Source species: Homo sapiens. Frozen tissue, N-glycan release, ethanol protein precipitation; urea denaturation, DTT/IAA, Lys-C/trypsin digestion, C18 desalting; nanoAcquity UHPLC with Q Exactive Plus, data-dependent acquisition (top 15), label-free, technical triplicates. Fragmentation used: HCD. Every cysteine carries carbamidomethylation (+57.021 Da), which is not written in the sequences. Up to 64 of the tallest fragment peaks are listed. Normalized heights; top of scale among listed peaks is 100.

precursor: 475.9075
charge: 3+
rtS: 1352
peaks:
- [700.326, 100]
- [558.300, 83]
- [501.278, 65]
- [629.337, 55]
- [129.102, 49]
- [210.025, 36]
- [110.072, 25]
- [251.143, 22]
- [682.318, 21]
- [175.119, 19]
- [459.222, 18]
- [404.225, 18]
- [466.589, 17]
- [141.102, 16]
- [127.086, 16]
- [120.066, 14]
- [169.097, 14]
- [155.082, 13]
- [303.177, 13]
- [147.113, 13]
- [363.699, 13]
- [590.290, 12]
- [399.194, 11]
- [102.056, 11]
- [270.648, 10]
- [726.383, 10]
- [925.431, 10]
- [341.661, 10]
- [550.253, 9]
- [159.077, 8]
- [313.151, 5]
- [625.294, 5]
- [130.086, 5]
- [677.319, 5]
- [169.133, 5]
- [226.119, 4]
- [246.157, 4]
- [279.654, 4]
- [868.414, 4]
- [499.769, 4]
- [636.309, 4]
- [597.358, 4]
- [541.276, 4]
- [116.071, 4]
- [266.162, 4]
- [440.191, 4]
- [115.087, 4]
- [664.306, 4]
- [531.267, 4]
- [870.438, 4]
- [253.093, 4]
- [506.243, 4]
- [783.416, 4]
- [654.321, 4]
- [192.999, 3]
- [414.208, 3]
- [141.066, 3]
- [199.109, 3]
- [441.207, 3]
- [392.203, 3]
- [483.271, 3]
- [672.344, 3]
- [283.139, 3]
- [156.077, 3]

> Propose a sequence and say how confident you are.
KGESGPSGPAGPTGAR (very high)

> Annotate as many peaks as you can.
102.06 [imm. E], 127.09 [internal GP-CO], 141.07 [internal TG-H2O], 155.08 [internal GP], 159.08 [internal TG], 169.10 [b2-NH3], 175.12 [y1], 199.11 [internal PT], 226.12 [internal GPA], 246.16 [y2], 251.14 [y5++], 270.65 [y6-H2O++], 279.65 [y6++], 283.14 [internal GPAG], 303.18 [y3], 313.15 [b7-H2O++], 341.66 [b8-H2O++], 363.70 [y8++], 399.19 [b9++], 404.23 [y4], 441.21 [b5-H2O], 459.22 [b5], 483.27 [y5-H2O], 501.28 [y5], 541.28 [y6-NH3], 558.30 [y6], 625.29 [b7-H2O], 629.34 [y7], 682.32 [b8-H2O], 700.33 [b8], 726.38 [y8], 783.42 [y9], 868.41 [b10], 870.44 [y10], 925.43 [b11]

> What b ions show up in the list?
b5, b8, b9, b10 and b11.

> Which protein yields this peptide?
Collagen alpha-1(I) chain (COL1A1, P02452), residues 781 to 796.